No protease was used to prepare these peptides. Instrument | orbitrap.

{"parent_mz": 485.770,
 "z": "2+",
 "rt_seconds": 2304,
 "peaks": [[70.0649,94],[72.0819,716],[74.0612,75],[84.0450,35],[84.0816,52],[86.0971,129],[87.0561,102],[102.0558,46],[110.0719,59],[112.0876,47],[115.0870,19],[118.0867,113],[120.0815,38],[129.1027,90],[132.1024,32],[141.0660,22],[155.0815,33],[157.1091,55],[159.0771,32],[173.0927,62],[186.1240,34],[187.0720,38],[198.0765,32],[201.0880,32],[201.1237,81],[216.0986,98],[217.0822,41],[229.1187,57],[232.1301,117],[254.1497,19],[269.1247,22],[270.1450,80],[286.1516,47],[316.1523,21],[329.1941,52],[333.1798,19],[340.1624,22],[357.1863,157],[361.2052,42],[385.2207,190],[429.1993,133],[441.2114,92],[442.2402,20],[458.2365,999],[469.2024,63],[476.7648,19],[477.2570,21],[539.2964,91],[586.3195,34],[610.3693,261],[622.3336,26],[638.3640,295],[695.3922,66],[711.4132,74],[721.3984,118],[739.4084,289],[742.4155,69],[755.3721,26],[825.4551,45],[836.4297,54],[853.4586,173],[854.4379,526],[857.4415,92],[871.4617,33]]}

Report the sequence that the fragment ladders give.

Taking the precursor at m/z 485.770 with its charge of 2+, we get a neutral mass of 969.525 Da.

y ions read from the C-terminal end; the starting point is water plus a proton (19.018):
y1 118.0867: +99.0689 = V
y2 232.1301: +114.0434 = N
y3 333.1798: +101.0497 = T
y? 586.3195: +253.1397 = maybe P + R; order not shown
y? 742.4155: +156.0960 = R
y? 871.4617: +129.0462 = E
From the final y ion to the whole peptide (MH+): 99.07 = V

From the N-terminus, the b series, with one proton (1.007) as its origin:
b2 229.1187: +228.1114 = maybe D + L/I, or E + V, or M + P; order not shown
b3 385.2207: +156.1020 = R
b5 539.2964: +154.0757 = maybe G + P; order not shown
b6 638.3640: +99.0676 = V
b7 739.4084: +101.0444 = T
b8 853.4586: +114.0502 = N
Taking water and the last b ion from MH+ leaves 99.06 = V

What the steps support is VER(154.0757 Da)VTNV; they leave the rest open.

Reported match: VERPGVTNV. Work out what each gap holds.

154.0757: PG, 154.074 by calculation
The peptide's calculated mass is 969.524 Da.

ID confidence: 99%
Assignments:
70.0649: imm. P
72.0819: imm. V
74.0612: imm. T
84.0450: imm. E-H2O
87.0561: imm. N
102.0558: imm. E
112.0876: imm. R-NH3
118.0867: y1
155.0815: int. PG
201.1237: a2
216.0986: int. TN
229.1187: b2
232.1301: y2
254.1497: int. PGV
286.1516: int. ER
316.1523: y3-NH3
333.1798: y3
361.2052: b7-H2O++
385.2207: b3
476.7648: precursor-H2O++
477.2570: precursor-NH3++
539.2964: b5
586.3195: y6
610.3693: a6
638.3640: b6
711.4132: a7
721.3984: b7-H2O
739.4084: b7
742.4155: y7
825.4551: a8
836.4297: b8-NH3
853.4586: b8
854.4379: y8-NH3
871.4617: y8